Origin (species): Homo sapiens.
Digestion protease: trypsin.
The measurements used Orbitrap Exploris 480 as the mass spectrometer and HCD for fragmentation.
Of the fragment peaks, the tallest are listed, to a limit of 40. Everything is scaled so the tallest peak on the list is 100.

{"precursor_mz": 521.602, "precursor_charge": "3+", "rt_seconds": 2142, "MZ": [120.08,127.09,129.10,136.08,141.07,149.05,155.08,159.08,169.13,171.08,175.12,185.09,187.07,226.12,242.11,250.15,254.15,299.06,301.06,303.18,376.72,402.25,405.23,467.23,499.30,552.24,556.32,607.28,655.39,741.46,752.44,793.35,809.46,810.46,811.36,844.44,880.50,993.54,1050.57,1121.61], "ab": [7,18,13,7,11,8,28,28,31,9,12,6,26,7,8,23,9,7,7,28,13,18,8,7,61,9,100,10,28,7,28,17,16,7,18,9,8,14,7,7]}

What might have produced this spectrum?
GETGPAGP[Oxidation]AGPVGPVGAR
Match confidence: 90%
Other candidates: none close

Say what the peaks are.
| m/z | ion |
|---|---|
| 175.12 | y1+ |
| 303.18 | y3+ |
| 402.25 | y4+ |
| 499.30 | y5+ |
| 250.15 | y5++ |
| 556.32 | y6+ |
| 655.39 | y7+ |
| 752.44 | y8+ |
| 376.72 | y8++ |
| 809.46 | y9+ |
| 405.23 | y9++ |
| 880.50 | y10+ |
| 993.54 | y11+ |
| 1050.57 | y12+ |
| 1121.61 | y13+ |
| 187.07 | b2+ |
| 811.36 | b10+ |
| 552.24 | b7-H2O+ |
| 793.35 | b10-H2O+ |
| 159.08 | a2+ |
| 127.09 | internal-GP-CO |
| 155.08 | internal-GP |
| 185.09 | internal-P[Oxidation]A |
| 226.12 | internal-GPA |
| 242.11 | internal-AGP[Oxidation] |
| 254.15 | internal-GPV |
| 467.23 | internal-PAGP[Oxidation]AG |

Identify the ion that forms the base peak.
At m/z 556.32: y6+, corresponding to the last 6 residues (GPVGAR), charge 1+.